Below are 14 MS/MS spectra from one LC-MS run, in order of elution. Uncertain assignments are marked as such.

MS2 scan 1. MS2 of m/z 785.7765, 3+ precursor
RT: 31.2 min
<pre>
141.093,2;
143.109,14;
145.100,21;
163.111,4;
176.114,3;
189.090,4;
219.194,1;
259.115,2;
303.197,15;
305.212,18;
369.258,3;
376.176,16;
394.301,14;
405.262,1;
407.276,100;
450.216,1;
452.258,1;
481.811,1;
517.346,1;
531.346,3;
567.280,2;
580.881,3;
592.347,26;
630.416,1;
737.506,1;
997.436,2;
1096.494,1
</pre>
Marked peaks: 305.212 -> intact tag | 369.258 -> b1²⁺ | 481.811 -> b4²⁺ | 531.346 -> b5²⁺ | 580.881 -> b6²⁺ | 630.416 -> b7²⁺ | 737.506 -> b1 | 997.436 -> y9 | 1096.494 -> y10
Interpretation: (itraq8)-K(itraq8)PGAVVVVGANYDSNTR
Chance of being right: 0.90
Mods: an iTRAQ 8-plex tag on the N-terminus and an iTRAQ 8-plex tag on K1 | Theoretical neutral mass: 2354.3168 Da | Species: Penaeus vannamei

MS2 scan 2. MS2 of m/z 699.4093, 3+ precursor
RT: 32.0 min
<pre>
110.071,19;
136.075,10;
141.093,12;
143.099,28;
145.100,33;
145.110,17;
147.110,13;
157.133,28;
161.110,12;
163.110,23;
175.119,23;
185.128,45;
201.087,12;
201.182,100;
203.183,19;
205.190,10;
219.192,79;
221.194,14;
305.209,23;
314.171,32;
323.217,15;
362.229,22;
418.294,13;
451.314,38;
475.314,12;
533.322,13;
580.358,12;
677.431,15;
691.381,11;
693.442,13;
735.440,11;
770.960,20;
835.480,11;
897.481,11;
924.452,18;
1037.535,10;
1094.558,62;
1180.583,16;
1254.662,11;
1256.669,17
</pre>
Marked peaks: 157.133 -> a2 | 185.128 -> b2 | 305.209 -> intact tag | 314.171 -> b3 | 451.314 -> y1 | 580.358 -> y2 | 693.442 -> y3 | 735.440 -> y7²⁺ | 770.960 -> y8²⁺ | 835.480 -> y9²⁺
Interpretation: LAELEATNEK(itraq8)LEK(itraq8)
Chance of being right: 0.99
Mods: an iTRAQ 8-plex tag on K10 and an iTRAQ 8-plex tag on K13 | Theoretical neutral mass: 2095.1986 Da | Species: Penaeus vannamei

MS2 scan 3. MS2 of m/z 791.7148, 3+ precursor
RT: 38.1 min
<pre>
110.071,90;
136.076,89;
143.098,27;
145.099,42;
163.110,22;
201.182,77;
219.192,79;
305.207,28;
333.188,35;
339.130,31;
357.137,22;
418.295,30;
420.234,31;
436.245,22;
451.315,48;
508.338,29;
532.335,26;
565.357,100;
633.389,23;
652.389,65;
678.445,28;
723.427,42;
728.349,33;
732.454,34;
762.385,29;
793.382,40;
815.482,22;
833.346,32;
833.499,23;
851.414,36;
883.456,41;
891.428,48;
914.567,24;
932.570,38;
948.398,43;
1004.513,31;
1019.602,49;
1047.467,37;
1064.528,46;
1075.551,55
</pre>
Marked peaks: 136.076 -> immonium Y | 333.188 -> y3 | 436.245 -> b1 | 851.414 -> b5 | 948.398 -> y9 | 1047.467 -> y10 | 1064.528 -> b8
Interpretation: (itraq8)-MVSNDVGGYVVDGEAQDTGR
Chance of being right: 0.90
Mods: an iTRAQ 8-plex tag on the N-terminus | Theoretical neutral mass: 2372.1221 Da

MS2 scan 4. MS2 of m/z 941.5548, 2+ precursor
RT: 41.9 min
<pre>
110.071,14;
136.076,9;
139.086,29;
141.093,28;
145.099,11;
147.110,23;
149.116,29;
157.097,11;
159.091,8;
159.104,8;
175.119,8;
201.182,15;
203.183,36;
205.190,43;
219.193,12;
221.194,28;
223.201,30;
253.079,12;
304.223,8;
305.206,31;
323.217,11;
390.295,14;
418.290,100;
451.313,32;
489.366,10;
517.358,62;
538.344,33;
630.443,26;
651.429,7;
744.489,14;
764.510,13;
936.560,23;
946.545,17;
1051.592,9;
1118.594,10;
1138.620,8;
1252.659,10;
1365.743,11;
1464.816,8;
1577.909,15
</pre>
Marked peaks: 390.295 -> a1 | 418.290 -> b1 | 451.313 -> y1 | 489.366 -> a2 | 517.358 -> b2 | 538.344 -> y2 | 630.443 -> b3 | 651.429 -> y3 | 744.489 -> b4 | 764.510 -> y4 | 936.560 -> y6 | 946.545 -> b6 | 1051.592 -> y7 | 1118.594 -> b8 | 1138.620 -> y8 | 1252.659 -> y9 | 1365.743 -> y10 | 1464.816 -> y11
Interpretation: (itraq8)-LVINSN(deam)GDLISK(itraq8)
Chance of being right: 0.99
Mods: an iTRAQ 8-plex tag on the N-terminus, deamidation on N6 and an iTRAQ 8-plex tag on K12 | Theoretical neutral mass: 1881.1033 Da | Species: Penaeus vannamei

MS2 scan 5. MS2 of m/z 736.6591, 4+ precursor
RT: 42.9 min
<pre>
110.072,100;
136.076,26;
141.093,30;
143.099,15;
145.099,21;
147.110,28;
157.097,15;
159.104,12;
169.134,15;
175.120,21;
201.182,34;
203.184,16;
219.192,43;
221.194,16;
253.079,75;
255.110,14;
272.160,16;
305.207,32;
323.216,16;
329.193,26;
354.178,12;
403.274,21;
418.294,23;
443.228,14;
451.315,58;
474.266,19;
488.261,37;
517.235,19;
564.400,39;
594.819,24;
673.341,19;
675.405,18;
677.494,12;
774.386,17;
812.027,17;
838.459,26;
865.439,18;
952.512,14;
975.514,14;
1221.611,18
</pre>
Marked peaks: 110.072 -> immonium H | 136.076 -> immonium Y | 418.294 -> b1 | 451.315 -> y1 | 488.261 -> b5²⁺ | 564.400 -> y2 | 594.819 -> b7²⁺ | 675.405 -> b3 | 838.459 -> b4 | 865.439 -> b12²⁺ | 975.514 -> b5
Interpretation: (itraq8)-LQEYHVNLGQNEITADHIIK(itraq8)
Chance of being right: 0.90
Mods: an iTRAQ 8-plex tag on the N-terminus and an iTRAQ 8-plex tag on K20 | Theoretical neutral mass: 2942.6075 Da | Species: Penaeus vannamei

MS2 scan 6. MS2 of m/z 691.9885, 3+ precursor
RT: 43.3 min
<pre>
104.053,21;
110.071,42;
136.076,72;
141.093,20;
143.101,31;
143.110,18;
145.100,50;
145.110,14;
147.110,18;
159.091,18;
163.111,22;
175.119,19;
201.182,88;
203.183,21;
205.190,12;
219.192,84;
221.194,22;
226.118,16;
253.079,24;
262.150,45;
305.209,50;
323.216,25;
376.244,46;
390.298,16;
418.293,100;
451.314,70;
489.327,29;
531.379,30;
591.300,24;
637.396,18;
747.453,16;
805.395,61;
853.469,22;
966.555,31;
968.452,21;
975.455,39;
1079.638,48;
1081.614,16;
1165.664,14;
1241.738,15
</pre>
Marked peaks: 104.053 -> immonium M | 136.076 -> immonium Y | 175.119 -> y1 | 262.150 -> y2 | 305.209 -> intact tag | 591.300 -> b3 | 805.395 -> b5 | 968.452 -> b6 | 975.455 -> y8
Interpretation: (itraq8)-GNDVDYMPQEMLDSR
Chance of being right: 0.85
Alternative assignments: anything else (0.15)
Mods: an iTRAQ 8-plex tag on the N-terminus | Theoretical neutral mass: 2072.9450 Da | Species: Penaeus vannamei

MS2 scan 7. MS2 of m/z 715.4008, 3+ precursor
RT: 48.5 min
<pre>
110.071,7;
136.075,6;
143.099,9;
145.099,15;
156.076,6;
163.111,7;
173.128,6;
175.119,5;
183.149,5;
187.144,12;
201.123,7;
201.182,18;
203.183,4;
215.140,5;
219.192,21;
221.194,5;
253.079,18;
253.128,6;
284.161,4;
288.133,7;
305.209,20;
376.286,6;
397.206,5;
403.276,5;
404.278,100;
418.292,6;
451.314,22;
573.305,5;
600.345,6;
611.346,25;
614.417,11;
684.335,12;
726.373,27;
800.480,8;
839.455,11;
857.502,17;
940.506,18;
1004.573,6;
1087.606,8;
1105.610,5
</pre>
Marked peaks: 173.128 -> int(TV-CO) | 187.144 -> int(TL-CO) | 201.123 -> int(TV) | 215.140 -> int(TL) | 305.209 -> intact tag | 376.286 -> a1 | 397.206 -> int(PIGE) | 404.278 -> b1 | 451.314 -> y1 | 611.346 -> y2 | 614.417 -> b3 | 726.373 -> y3 | 800.480 -> b5 | 839.455 -> y4 | 857.502 -> b6 | 940.506 -> y5 | 1004.573 -> b7 | 1087.606 -> b8-H2O | 1105.610 -> b8
Interpretation: (itraq8)-VPIGEGFTVTLN(deam)C(cam)K(itraq8)
Chance of being right: 0.99
Mods: an iTRAQ 8-plex tag on the N-terminus, deamidation on N12, carbamidomethylation on C13 and an iTRAQ 8-plex tag on K14 | Theoretical neutral mass: 2143.1809 Da | Species: Penaeus vannamei

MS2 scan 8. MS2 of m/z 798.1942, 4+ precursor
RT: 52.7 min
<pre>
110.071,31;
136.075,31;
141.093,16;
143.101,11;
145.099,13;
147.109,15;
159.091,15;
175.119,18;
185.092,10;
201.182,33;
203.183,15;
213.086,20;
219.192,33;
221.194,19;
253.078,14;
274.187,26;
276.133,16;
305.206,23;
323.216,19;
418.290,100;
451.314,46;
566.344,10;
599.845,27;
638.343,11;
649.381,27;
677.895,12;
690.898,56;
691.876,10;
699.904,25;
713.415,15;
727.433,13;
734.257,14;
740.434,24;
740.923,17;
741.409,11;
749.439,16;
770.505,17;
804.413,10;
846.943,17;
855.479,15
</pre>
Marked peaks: 451.314 -> y1 | 599.845 -> b6²⁺ | 649.381 -> b7²⁺ | 690.898 -> b8-H2O²⁺ | 699.904 -> b8²⁺ | 727.433 -> y3 | 740.434 -> b9-H2O²⁺ | 740.923 -> b9-NH3²⁺ | 749.439 -> b9²⁺ | 846.943 -> y12²⁺
Interpretation: (itraq8)-K(itraq8)SSESAVTVPDVPSFSTLFEK(itraq8) with a sodium ion in place of a proton (+21.982 Da) (unlocalised)
Chance of being right: 0.40
Alternative assignments: anything else (0.60)

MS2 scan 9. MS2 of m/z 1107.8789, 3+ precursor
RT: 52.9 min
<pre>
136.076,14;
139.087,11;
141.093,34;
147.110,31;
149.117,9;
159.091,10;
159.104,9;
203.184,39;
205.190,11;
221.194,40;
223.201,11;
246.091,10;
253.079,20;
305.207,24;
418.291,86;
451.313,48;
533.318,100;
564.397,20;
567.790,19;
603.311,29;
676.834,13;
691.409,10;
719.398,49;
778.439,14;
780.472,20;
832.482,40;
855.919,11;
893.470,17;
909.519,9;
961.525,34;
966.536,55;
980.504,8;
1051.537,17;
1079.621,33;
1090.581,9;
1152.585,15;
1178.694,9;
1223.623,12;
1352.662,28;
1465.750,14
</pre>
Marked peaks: 246.091 -> int(NM) | 418.291 -> b1 | 451.313 -> y1 | 564.397 -> y2 | 778.439 -> b4 | 780.472 -> y4 | 893.470 -> b5 | 909.519 -> y5 | 966.536 -> y6 | 980.504 -> b6 | 1051.537 -> b7 | 1079.621 -> y7 | 1152.585 -> b8 | 1178.694 -> y8 | 1223.623 -> b9 | 1352.662 -> b10 | 1465.750 -> b11
Interpretation: (itraq8)-IC(cam)TVDSATAEINMDC(cam)SAVLGESELK(itraq8)
Chance of being right: 0.99
Mods: an iTRAQ 8-plex tag on the N-terminus, carbamidomethylation on C2, carbamidomethylation on C15 and an iTRAQ 8-plex tag on K25 | Theoretical neutral mass: 3320.6400 Da | Species: Penaeus vannamei

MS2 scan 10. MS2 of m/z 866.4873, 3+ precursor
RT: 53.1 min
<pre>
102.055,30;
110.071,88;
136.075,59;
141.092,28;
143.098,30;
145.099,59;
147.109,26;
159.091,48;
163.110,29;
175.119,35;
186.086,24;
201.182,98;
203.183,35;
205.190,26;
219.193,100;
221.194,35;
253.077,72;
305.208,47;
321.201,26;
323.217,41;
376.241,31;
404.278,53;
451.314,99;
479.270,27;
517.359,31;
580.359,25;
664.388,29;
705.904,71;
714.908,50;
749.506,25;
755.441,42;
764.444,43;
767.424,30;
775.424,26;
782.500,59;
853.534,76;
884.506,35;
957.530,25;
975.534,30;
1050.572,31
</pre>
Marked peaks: 102.055 -> immonium E | 451.314 -> y1 | 580.359 -> y2 | 775.424 -> b6 | 957.530 -> b8-H2O | 975.534 -> b8 | 1050.572 -> y8
Interpretation: (itraq8)-GEGGLGLSIIGMGVGADAGVEK(itraq8) picked at isotope +2
Chance of being right: 0.60
Alternative assignments: anything else (0.40)

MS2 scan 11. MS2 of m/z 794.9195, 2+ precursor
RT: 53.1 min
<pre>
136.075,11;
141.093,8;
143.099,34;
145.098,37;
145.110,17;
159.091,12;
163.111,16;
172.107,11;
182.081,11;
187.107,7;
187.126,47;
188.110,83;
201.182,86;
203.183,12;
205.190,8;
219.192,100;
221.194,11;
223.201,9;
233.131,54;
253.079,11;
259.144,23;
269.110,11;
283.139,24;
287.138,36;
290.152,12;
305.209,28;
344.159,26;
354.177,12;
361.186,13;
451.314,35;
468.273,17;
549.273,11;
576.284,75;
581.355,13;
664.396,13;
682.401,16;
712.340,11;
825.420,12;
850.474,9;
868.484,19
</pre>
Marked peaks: 136.075 -> immonium Y | 159.091 -> immonium W | 182.081 -> y1 | 269.110 -> y2 | 305.209 -> intact tag | 468.273 -> b1 | 581.355 -> b2 | 664.396 -> b3-H2O | 682.401 -> b3 | 850.474 -> b4-H2O | 868.484 -> b4
Interpretation: (itraq8)-YITWPGQAVSY
Chance of being right: 0.80
Alternative assignments: anything else (0.20)

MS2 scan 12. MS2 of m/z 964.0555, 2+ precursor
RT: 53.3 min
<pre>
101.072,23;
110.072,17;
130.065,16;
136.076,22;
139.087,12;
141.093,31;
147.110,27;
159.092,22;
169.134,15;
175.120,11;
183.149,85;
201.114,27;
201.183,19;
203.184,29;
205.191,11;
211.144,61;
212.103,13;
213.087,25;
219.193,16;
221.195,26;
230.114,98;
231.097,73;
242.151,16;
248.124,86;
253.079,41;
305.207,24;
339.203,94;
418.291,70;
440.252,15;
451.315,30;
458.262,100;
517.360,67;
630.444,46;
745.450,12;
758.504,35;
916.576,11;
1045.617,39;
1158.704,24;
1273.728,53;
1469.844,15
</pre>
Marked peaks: 101.072 -> immonium Q | 183.149 -> int(PI-CO) | 211.144 -> int(PI) | 213.087 -> int(DP) | 230.114 -> y2-H2O | 231.097 -> y2-NH3 | 242.151 -> int(IQ) | 248.124 -> y2 | 339.203 -> int(PIQ) | 418.291 -> b1 | 440.252 -> y4-H2O | 458.262 -> y4 | 517.360 -> b2 | 630.444 -> b3 | 758.504 -> b4 | 916.576 -> b6 | 1045.617 -> b7 | 1158.704 -> b8 | 1273.728 -> b9 | 1469.844 -> b11
Interpretation: (itraq8)-LVIQGTEIDPVPIQT
Chance of being right: 0.99
Mods: an iTRAQ 8-plex tag on the N-terminus | Theoretical neutral mass: 1926.0980 Da | Species: Penaeus vannamei

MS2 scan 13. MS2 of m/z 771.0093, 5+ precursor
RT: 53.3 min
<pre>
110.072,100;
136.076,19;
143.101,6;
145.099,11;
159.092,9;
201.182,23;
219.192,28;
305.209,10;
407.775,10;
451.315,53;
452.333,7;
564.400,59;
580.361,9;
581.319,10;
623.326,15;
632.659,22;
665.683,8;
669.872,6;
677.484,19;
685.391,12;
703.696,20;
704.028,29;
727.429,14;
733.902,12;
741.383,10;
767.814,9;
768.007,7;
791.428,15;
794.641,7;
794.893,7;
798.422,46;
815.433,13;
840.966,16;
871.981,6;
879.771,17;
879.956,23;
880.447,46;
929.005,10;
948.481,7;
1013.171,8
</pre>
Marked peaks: 110.072 -> immonium H | 136.076 -> immonium Y | 407.775 -> y4²⁺ | 451.315 -> y1 | 564.400 -> y2 | 581.319 -> b2 | 632.659 -> b12³⁺ | 665.683 -> b13³⁺ | 669.872 -> b8²⁺ | 677.484 -> y3 | 703.696 -> b14³⁺ | 704.028 -> b14³⁺ 13C | 733.902 -> b9²⁺ | 741.383 -> b15³⁺ | 798.422 -> b10²⁺ | 815.433 -> y12²⁺ | 871.981 -> y13²⁺ | 879.771 -> b19³⁺ | 879.956 -> b11²⁺ | 929.005 -> y14²⁺ | 948.481 -> b12²⁺ | 1013.171 -> b23³⁺
Interpretation: (itraq8)-FEPIRDYLQEYHVNLGQN(deam)DITADHIIK(itraq8)
Chance of being right: 0.65
Alternative assignments: (itraq8)-FEPIRDYLQEYHVNLGQ(deam)NDITADHIIK(itraq8) (0.15); (itraq8)-FEPIRDYLQEYHVN(deam)LGQNDITADHIIK(itraq8) (0.10); anything else (0.10)
Positional isomers that this scan does not fully resolve.
Species: Penaeus vannamei

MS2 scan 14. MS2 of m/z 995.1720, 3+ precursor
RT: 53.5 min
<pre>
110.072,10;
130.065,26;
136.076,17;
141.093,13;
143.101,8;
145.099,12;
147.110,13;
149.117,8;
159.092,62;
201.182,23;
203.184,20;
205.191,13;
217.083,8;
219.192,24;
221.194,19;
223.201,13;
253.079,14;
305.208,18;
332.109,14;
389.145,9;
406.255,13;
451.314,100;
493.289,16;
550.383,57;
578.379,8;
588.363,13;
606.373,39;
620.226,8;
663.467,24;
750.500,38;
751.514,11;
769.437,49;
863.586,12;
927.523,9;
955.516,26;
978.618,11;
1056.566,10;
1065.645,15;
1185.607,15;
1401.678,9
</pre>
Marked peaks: 136.076 -> immonium Y | 159.092 -> immonium W | 217.083 -> int(ES) | 332.109 -> int(TN(deam)D) | 389.145 -> int(DWS) | 406.255 -> b1 | 451.314 -> y1 | 493.289 -> b2 | 550.383 -> y2 | 578.379 -> a3 | 588.363 -> b3-H2O | 606.373 -> b3 | 663.467 -> y3 | 750.500 -> y4 | 769.437 -> b4 | 863.586 -> y5 | 927.523 -> a5 | 955.516 -> b5 | 978.618 -> y6 | 1056.566 -> b6 | 1065.645 -> y7 | 1185.607 -> b7 | 1401.678 -> b9
Interpretation: (itraq8)-TSIYWTESETN(deam)DWSDLSLVK(itraq8)
Chance of being right: 0.60
Alternative assignments: (itraq8)-TSIYWTESETNDWSDLSLVK(itraq8) picked at isotope +1 (0.30)
Either deamidation, or the instrument picked a heavier isotope.
Species: Penaeus vannamei

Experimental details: organism=Penaeus vannamei. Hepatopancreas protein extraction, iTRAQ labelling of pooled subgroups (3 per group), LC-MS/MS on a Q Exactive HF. Experimental condition: material: hepatopancreas; treatment: white spot syndrome virus infection; time: 12 h post infection. Proteolysis: trypsin. The instrument used was Q Exactive HF.